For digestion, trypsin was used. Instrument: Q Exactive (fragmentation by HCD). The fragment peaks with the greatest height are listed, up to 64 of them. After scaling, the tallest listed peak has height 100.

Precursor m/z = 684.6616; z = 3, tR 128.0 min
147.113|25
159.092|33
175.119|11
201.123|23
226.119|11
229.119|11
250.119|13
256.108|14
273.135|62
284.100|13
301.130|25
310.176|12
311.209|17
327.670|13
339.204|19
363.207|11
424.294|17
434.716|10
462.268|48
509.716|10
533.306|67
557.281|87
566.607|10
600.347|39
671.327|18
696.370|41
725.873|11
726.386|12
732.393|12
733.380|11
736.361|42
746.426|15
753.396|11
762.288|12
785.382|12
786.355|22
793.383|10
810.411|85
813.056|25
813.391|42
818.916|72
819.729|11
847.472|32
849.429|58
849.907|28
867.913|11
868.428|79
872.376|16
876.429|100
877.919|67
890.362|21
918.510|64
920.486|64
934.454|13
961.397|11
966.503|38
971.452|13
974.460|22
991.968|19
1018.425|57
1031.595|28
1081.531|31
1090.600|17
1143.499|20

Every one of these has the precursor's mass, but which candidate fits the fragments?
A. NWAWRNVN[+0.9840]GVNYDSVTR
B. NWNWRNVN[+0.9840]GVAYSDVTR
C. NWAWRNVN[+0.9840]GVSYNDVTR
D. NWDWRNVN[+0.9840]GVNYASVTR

Selected: D, NWDWRNVN[+0.9840]GVNYASVTR. How many b and y ions match? 4 for A, 3 for B, 3 for C and 14 for D.

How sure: confident
Annotation:
- y1, 175.119
- y4, 462.268
- y5, 533.306
- y6, 696.370
- y7, 810.411
- y9, 966.503
- y10, 1081.531
- y13^2, 725.873
- y14^2, 818.916
- y15^2, 876.429
- b2, 301.130
- b6, 872.376
- b7, 971.452
- b9, 1143.499
- y7-NH3, 793.383
- y15-NH3^2, 867.913
- b2-NH3, 284.100
- a2, 273.135
- immonium W, 159.092